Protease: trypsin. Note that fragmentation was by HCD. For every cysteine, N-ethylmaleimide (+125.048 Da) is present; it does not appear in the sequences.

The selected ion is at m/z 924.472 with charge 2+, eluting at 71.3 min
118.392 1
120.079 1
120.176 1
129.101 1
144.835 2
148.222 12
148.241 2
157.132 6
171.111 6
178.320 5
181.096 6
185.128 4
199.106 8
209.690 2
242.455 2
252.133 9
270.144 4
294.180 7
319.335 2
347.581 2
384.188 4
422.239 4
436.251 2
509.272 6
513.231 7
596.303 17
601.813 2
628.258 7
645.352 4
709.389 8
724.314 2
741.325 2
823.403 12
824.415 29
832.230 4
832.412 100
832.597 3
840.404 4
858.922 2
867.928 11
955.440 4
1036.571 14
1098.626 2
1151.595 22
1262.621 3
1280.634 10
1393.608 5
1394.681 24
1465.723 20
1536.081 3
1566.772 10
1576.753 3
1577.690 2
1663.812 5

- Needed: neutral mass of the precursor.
  The neutral mass is 1846.929 Da, from (m/z − 1.00728) × 2.

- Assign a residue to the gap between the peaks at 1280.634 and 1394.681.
  Observed difference: 114.047. Matching residue: asparagine (N). Residue mass: 114.043.

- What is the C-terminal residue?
  K (lysine).

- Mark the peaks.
  immonium F 120.079 | y1-H2O 129.101 | a2 157.132 | internal-PT-CO 171.111 | internal-PT-H2O 181.096 | b2 185.128 | internal-PT 199.106 | internal-APT-H2O 252.133 | internal-APT 270.144 | y2 294.180 | internal-PTAN 384.188 | y3 422.239 | b5-H2O 436.251 | y4 509.272 | internal-PTANE 513.231 | y5 596.303 | internal-PTANED 628.258 | y6 709.389 | y15-H2O++ 823.403 | y7 824.415 | y15++ 832.412 | y16-H2O++ 858.922 | y16++ 867.928 | y9 1036.571 | y10 1151.595 | y11-H2O 1262.621 | y11 1280.634 | y12 1394.681 | y13 1465.723 | y14 1566.772 | y15 1663.812

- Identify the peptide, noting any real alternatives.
  IAPTANEDLVDISSQFK - firm

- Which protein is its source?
  Ammonium-dependent carbamoyl phosphate synthetase (RHTO0S_01e12508g, A0A061AEN9, Rhodotorula toruloides), residues 44 to 60 (other genes whose proteins hold it: 1).

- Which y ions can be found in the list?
  y2, y3, y4, y5, y6, y7, y9, y10, y11, y12, y13, y14, y15 and y16.